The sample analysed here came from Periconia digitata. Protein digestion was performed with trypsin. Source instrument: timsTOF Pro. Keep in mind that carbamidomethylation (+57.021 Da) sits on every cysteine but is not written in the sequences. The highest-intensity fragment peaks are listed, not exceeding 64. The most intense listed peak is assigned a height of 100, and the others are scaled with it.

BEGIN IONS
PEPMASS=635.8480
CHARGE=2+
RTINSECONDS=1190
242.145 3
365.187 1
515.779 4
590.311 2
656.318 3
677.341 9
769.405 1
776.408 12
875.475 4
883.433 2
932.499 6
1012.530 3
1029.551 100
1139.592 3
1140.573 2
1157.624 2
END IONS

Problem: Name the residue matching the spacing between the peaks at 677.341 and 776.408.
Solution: The step is 99.067; valine (V) has residue mass 99.068 and matches it.

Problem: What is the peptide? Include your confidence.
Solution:
1) IQPGVVSTDLNK [firm, 99%]

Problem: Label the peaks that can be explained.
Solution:
242.145,b2
590.311,y5
677.341,y6
776.408,y7
875.475,y8
932.499,y9
1012.530,y10-NH3
1029.551,y10
1139.592,y11-H2O
1140.573,y11-NH3